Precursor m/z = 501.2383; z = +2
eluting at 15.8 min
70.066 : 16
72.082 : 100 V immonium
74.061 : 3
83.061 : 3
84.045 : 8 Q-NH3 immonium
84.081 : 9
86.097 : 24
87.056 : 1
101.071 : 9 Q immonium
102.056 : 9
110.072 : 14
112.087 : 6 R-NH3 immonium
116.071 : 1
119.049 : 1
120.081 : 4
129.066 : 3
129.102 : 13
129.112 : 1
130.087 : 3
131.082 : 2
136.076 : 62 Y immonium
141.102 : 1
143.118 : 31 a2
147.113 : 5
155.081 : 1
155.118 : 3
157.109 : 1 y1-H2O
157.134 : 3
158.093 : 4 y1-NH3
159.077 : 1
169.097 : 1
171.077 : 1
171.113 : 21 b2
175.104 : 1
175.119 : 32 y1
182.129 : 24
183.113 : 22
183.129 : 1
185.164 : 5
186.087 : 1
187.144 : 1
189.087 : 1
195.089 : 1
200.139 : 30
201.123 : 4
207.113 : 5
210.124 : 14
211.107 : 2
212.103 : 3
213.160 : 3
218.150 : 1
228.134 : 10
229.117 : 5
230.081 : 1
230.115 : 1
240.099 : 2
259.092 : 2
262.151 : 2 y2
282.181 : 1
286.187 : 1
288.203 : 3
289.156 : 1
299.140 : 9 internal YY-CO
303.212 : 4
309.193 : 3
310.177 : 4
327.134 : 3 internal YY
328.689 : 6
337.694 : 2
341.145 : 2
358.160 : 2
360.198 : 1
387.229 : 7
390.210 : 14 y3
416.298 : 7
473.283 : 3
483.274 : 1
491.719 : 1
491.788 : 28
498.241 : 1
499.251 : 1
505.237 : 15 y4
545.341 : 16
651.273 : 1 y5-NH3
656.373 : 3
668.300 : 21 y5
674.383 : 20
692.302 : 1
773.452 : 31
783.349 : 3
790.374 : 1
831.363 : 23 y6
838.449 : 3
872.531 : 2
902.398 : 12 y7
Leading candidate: VAYYDQSR (very high)
Monoisotopic mass: 1000.4614 Da | Mass error: +0.6 ppm | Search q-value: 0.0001 | From protein: ABC transporter, ATP-binding protein (MXAN_2407, Q1D9P6) | Precursor neutral mass: 1000.462 Da

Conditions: organism=Myxococcus xanthus DK 1622. Sample conditions: strain: DK1622 derivative. Enzyme used for proteolysis: trypsin. Data acquired on Q Exactive.